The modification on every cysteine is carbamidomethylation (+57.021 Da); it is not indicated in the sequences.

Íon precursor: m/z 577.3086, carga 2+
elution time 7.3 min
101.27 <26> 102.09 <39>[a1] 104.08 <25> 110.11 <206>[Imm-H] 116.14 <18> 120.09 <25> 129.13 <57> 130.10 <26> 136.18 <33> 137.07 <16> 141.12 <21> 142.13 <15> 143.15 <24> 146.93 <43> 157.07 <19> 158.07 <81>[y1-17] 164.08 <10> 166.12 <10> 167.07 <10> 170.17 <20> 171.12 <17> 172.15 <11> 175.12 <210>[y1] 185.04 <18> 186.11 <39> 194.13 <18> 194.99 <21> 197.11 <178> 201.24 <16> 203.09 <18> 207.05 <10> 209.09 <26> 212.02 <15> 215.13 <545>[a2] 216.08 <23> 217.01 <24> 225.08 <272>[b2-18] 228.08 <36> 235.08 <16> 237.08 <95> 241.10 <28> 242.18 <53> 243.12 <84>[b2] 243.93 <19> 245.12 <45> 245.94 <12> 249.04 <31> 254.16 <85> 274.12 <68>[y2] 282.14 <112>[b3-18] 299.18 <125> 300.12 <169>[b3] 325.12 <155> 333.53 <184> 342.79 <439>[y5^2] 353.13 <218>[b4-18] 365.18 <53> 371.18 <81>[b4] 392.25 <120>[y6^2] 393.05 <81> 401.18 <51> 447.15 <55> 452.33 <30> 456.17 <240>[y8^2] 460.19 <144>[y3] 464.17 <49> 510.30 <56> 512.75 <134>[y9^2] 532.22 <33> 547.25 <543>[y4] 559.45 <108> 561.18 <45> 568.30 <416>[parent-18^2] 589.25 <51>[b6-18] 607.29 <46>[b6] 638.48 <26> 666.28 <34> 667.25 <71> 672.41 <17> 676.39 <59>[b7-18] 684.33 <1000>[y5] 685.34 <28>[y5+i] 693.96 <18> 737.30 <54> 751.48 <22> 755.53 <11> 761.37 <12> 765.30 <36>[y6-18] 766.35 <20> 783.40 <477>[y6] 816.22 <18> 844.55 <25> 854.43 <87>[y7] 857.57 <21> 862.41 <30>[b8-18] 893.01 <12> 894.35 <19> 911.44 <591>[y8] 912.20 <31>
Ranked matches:
1. ELGAVHSWVR (prob. 99%)
Elemental formula: C52H80N16O14; Theoretical neutral mass: 1152.6040 Da; Share of listed intensity explained: 71%; Bonds covered: 9 of 9; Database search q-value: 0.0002

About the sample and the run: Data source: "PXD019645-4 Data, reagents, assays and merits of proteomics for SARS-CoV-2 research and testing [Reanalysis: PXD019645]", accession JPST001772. Digestion protease: trypsin. Acquisition was done on Orbitrap Fusion Lumos. Fragment tolerance: 0.5 m/z.